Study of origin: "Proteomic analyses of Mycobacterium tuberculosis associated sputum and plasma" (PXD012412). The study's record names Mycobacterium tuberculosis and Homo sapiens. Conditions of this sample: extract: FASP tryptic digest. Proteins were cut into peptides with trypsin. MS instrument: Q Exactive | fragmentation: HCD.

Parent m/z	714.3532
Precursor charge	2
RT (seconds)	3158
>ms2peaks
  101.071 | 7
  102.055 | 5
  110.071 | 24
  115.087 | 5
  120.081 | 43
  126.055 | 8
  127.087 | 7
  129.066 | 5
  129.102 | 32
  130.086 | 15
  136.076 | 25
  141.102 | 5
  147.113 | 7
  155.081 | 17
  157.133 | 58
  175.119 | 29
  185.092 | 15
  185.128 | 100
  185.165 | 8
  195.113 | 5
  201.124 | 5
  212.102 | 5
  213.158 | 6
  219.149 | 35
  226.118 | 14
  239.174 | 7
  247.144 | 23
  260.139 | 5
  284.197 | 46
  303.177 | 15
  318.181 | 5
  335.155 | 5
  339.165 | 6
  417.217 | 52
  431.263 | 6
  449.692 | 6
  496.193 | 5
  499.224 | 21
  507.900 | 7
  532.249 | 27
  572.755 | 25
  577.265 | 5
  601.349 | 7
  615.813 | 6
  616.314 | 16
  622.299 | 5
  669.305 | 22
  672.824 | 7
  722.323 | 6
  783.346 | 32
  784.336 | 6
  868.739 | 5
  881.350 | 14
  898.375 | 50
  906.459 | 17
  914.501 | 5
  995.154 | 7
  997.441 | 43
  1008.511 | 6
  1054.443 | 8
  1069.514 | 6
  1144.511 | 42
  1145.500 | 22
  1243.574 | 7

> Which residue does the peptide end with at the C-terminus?
R, that is, arginine.

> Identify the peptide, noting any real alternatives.
ALVFVDNHDNQR - 0.99

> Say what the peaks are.
mz,ion
175.119,y1
303.177,y2
417.217,y3
532.249,y4
669.305,y5
783.346,y6
898.375,y7
449.692,y7^2
997.441,y8
499.224,y8^2
1144.511,y9
572.755,y9^2
1243.574,y10
622.299,y10^2
185.128,b2
284.197,b3
431.263,b4
881.350,y7-NH3
157.133,a2
185.165,int. LV-CO
213.158,int. LV
219.149,int. VF-CO
247.144,int. VF
101.071,imm(Q)
110.071,imm(H)
120.081,imm(F)

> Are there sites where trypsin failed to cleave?
None were missed.

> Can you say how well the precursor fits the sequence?
theoretical_mz=714.3549; error=-2.4 ppm.